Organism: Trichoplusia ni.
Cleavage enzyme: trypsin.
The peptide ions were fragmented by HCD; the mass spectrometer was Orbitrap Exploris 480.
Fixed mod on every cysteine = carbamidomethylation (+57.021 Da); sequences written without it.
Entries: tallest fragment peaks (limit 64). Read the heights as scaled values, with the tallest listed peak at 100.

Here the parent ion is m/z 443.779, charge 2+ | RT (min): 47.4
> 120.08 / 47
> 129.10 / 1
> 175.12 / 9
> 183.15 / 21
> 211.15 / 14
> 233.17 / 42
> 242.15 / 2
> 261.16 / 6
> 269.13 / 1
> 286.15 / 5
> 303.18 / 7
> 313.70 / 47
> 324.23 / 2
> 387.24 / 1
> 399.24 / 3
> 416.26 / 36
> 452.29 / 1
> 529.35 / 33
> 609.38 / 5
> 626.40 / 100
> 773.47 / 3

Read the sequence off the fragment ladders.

The precursor at m/z 443.779 with charge 2+ has a neutral mass of 885.543 Da.

y series from the C-terminal end, starting value H2O + H+ (19.018):
y1 175.12: +156.10 = R
y2 303.18: +128.06 = Q
y3 416.26: +113.08 = L/I
y4 529.35: +113.09 = L/I
y5 626.40: +97.05 = P
y6 773.47: +147.07 = F
Step from the final y ion to the whole peptide (MH+): 113.08 = L/I

This spectrum was matched to LFPLIQR, which has a computed mass of 885.544 Da. The masses do not tell L from I, so that choice is not read from the ladders.

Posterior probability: 0.99
Peak identities: {"175.12": "y1", "303.18": "y2", "416.26": "y3", "529.35": "y4", "626.40": "y5", "313.70": "y5^2", "773.47": "y6", "387.24": "y6^2", "261.16": "b2", "286.15": "y2-NH3", "399.24": "y3-NH3", "609.38": "y5-NH3", "233.17": "a2", "183.15": "int PL-CO", "211.15": "int PL", "242.15": "int IQ", "324.23": "int PLI", "452.29": "int PLIQ", "120.08": "imm F"}